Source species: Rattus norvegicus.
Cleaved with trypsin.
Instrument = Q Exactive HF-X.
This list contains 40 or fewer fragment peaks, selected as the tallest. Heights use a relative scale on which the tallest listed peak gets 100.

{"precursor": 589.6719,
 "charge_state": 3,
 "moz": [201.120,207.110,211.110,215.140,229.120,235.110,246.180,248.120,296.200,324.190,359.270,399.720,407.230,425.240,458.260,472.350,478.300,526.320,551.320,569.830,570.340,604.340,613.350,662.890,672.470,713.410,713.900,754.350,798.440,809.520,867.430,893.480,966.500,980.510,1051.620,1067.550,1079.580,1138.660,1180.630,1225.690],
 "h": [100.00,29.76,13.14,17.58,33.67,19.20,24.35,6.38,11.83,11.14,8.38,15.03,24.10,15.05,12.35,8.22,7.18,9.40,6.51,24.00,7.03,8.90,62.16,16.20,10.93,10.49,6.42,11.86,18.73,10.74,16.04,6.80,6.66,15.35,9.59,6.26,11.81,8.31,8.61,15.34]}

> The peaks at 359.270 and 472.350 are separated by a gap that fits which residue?
A gap of 113.080 fits leucine or isoleucine (L/I), residue mass 113.084.

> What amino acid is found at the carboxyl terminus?
That is lysine (K).

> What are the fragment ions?
y2 246.180, y3 359.270, y4 472.350, y6 672.470, y7 809.520, y10 1051.620, y10(2+) 526.320, y11 1138.660, y11(2+) 569.830, y12 1225.690, y12(2+) 613.350, y13(2+) 662.890, y14(2+) 713.410, b2 229.120, y12-H2O(2+) 604.340, b2-H2O 211.110, b3-H2O 324.190, b4-H2O 425.240, a2 201.120, int. LT 215.140

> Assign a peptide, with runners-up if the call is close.
EVLTVSSGGQHTVLLVK [firm, 99%]

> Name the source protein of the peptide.
Regulator of chromosome condensation 1 (Rcc1, A0A8I6AEW5), residues 481 to 497.

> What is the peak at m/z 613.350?
At m/z 613.350: y12(2+), corresponding to the last 12 residues (SSGGQHTVLLVK), charge 2+.